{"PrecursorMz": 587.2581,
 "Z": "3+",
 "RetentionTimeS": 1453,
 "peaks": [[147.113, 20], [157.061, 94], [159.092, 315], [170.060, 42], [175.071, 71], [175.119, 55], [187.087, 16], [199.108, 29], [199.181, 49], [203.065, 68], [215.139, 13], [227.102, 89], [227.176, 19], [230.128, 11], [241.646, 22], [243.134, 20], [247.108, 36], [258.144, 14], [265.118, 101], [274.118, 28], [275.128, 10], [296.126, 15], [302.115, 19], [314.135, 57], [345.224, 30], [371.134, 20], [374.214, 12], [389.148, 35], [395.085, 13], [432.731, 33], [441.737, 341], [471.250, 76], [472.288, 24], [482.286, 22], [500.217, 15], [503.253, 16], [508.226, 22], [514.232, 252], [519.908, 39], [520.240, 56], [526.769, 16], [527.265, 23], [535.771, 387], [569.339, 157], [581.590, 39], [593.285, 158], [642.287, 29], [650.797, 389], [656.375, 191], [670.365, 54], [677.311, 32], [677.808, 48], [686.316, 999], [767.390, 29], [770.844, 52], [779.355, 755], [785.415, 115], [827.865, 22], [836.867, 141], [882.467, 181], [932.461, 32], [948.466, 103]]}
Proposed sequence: SDWADDERDTSHGLR (very high, 99%)
Monoisotopic mass: 1758.7558 Da | Mass error: -1.9 ppm | Share of listed intensity explained: 65% | Backbone bonds with an ion: 11 of 14 | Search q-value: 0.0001 | Observed mass: 1758.752 Da | Order taken from the database: R8-D9, T10-S11, G13-L14
Fragment ions: y12^2 = 686.32 | y13^2 = 779.36 | y11^2 = 650.80 | y9^2 = 535.77 | W immonium = 159.09 | y10^2 = 593.29 | y14^2 = 836.87 | y8^2 = 471.25 | a2 = 175.07 | b2 = 203.07 | y13^3+i = 520.24 | y1 = 175.12 | y6 = 670.37 | y13-17^2 = 770.84 | y12-17^2 = 677.81 | parent-17^3 = 581.59 | y13^3 = 519.91 | b3 = 389.15 | y12-18^2 = 677.31 | y3 = 345.22 | y11-17^2 = 642.29 | internal-DW-28 = 274.12 | y9-17^2 = 527.27 | y4 = 482.29 | y4^2 = 241.65 | y14-18^2 = 827.87 | b3-18 = 371.13 | internal-DW = 302.12 | y9-18^2 = 526.77

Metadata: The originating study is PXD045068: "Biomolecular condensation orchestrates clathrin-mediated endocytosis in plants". The biological material was derived from Arabidopsis thaliana. Recorded for this sample: strain: PSB-D; material: cell suspension culture. Digested with trypsin. Tandem mass spectra were obtained on Q Exactive.